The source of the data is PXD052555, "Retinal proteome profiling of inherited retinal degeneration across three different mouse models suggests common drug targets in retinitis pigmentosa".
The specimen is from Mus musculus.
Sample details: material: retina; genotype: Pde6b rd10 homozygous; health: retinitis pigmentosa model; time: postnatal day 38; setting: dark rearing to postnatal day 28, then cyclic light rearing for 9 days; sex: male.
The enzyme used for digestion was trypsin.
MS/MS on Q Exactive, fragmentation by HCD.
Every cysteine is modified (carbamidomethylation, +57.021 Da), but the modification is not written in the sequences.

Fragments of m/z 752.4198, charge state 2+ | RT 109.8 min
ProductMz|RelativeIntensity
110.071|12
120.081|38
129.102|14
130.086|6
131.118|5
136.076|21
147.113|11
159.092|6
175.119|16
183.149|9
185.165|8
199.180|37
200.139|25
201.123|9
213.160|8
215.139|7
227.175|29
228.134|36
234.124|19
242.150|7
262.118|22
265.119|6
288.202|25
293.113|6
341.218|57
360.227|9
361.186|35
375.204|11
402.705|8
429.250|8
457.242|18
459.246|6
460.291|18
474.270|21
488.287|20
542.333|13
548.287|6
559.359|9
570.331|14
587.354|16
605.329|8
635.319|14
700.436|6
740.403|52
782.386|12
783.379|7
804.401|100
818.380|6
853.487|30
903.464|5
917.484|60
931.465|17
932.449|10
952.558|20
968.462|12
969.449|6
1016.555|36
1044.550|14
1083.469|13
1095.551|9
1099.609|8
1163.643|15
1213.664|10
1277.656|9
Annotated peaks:
* 175.119 = y1 +R
* 804.401 = y7
* 402.705 = y7^2
* 917.484 = y8 +L
* 459.246 = y8^2
* 1016.555 = y9 +V
* 1277.656 = y11 +NF
* 227.175 = b2 +LL
* 341.218 = b3 +N
* 488.287 = b4 +F
* 587.354 = b5 +V
* 700.436 = b6 +L
* 429.250 = y4-NH3
* 740.403 = y7-CH4SO
* 853.487 = y8-CH4SO
* 952.558 = y9-CH4SO
* 1213.664 = y11-CH4SO
* 570.331 = b5-NH3
* 199.180 = a2
* 460.291 = a4
* 559.359 = a5
* 185.165 = int VL-CO
* 200.139 = int LN-CO
* 213.160 = int VL
* 215.139 = int TL
* 228.134 = int LN
* 234.124 = int NF-CO
* 262.118 = int NF
* 360.227 = int FVL
* 361.186 = int NFV
* 375.204 = int LNF
* 474.270 = int LNFV
* 120.081 = imm(F)
Putative peptide: LLNFVLPNM[+15.9949]TLGR
Probability: 99%
Bond coverage: 6 of 12
Protein: Monoglyceride lipase (Mgll, O35678)
Taxon: Mus musculus